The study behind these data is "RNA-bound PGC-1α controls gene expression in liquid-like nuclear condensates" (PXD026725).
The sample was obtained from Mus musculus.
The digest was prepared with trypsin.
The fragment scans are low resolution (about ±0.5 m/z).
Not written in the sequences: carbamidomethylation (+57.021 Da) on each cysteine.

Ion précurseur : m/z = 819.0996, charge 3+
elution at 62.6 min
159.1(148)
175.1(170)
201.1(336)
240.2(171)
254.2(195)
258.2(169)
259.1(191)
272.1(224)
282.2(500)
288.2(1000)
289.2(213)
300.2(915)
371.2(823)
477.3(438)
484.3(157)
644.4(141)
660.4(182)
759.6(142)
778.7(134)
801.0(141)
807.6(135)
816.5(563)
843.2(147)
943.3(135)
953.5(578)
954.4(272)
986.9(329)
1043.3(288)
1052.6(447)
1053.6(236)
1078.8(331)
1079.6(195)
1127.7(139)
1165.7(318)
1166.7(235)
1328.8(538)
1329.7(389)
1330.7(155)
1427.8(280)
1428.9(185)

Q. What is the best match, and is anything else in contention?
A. [+42.0106]-ASVALSEAEKVYIVHGVQEDLR, firm

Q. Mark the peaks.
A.
- y1, 175.1
- y2, 288.2
- y5, 660.4
- y6, 759.6
- y7, 816.5
- y8, 953.5
- y9, 1052.6
- y10, 1165.7
- y11, 1328.8
- y12, 1427.8
- y13^2, 778.7
- y14^2, 843.2
- y16^2, 943.3
- y17^2, 986.9
- y18^2, 1043.3
- y19^2, 1078.8
- b2, 201.1
- b3, 300.2
- b4, 371.2
- b5, 484.3
- b11, 1127.7
- b3-H2O, 282.2
- a3, 272.1
- y8 13C, 954.4
- y9 13C, 1053.6
- y10 13C, 1166.7
- y11 13C, 1329.7
- y12 13C, 1428.9

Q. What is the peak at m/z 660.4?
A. m/z: 660.4 | Ion: y5 | Description: the last 5 residues (QEDLR), charge 1+

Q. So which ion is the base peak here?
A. Ion y2 is the peak at m/z 288.2: the last 2 residues (LR), charge 1+.

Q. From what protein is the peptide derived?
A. Exosome complex exonuclease RRP42 (Exosc7, Q9D0M0), residues 2 to 23.

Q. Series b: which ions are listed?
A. b2, b3, b4, b5 and b11.